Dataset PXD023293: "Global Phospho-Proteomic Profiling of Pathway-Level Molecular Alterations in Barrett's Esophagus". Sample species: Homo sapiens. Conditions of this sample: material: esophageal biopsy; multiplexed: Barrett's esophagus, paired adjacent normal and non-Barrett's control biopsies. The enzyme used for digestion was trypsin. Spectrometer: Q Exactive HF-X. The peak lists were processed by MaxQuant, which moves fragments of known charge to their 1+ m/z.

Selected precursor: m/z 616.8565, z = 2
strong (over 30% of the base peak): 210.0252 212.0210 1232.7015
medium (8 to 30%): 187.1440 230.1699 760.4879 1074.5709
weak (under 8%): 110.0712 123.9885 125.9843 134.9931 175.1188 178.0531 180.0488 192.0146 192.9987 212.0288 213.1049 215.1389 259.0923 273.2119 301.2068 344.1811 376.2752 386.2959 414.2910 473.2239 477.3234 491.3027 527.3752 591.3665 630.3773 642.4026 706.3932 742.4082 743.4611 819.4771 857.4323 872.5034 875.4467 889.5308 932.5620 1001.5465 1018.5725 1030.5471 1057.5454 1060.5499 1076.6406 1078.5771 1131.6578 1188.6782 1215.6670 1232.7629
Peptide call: TIEELRDK(+229.16), 99%
Mods: a TMT 6/10/11-plex tag on K8 | Explained intensity: 33% | Backbone bonds with an ion: 6 of 7 | Neutral mass: 1231.698 Da | Order not fixed by the main ion series: L5-R6
Fragment assignments: 187.14 [a(2)]; 215.14 [b(2)]; 230.17 [whole tag]; 344.18 [b(3)]; 376.28 [y(1)]; 473.22 [b(4)]; 491.30 [y(2)]; 630.38 [y(3)-NH3]; 742.41 [b(6)]; 743.46 [y(4)-NH3]; 760.49 [y(4)]; 857.43 [b(7)]; 872.50 [y(5)-NH3]; 889.53 [y(5)]; 1001.55 [y(6)-NH3]; 1018.57 [y(6)]; 1131.66 [y(7)]; 1232.70 [p]